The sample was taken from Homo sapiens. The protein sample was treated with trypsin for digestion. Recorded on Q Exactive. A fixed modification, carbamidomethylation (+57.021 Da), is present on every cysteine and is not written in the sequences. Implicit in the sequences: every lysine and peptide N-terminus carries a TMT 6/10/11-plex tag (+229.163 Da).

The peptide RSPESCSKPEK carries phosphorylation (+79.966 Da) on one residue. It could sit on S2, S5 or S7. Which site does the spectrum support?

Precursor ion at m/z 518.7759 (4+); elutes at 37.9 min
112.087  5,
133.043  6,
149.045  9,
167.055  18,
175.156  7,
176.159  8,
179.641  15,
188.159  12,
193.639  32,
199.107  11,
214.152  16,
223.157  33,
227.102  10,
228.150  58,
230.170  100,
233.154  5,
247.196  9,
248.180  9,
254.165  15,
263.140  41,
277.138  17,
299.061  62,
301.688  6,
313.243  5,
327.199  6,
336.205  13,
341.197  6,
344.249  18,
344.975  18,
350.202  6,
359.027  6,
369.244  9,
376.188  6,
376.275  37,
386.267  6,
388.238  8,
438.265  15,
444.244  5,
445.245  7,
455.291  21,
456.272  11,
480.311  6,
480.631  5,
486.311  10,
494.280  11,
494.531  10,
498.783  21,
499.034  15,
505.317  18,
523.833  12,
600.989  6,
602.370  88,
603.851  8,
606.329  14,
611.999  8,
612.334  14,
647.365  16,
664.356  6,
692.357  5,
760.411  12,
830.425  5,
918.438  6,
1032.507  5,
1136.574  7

The modification is assigned to S2: RS(ph)PESCSKPEK. Modification at S2 explains b2 2+ at 277.138, y7 2+ at 647.365 and y9 2+ at 760.411; modification at S5 does not. It is S2, and not S7, that fits b2 2+ at 277.138, y5 2+ at 523.833 and y7 2+ at 647.365.

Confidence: almost certain
Assigned peaks: cleaved tag at 230.170, y3 at 602.370, b2-H3PO4 2+ at 228.150, y1 at 376.275, b1 2+ at 193.639, b2-H3PO4 at 455.291, y2 at 505.317, b2 2+ at 277.138, y7 2+ at 647.365, y5 2+ at 523.833, y9 2+ at 760.411, precursor-H3PO4 4+ at 494.280, precursor-H3PO4 4+ isotope at 494.531, y6 2+ at 603.851, b1 at 386.267, y3 2+ at 301.688, imm. C(cam) at 133.043, b4-H3PO4 2+ at 341.197, imm. R-NH3 at 112.087, int SCSK at 692.357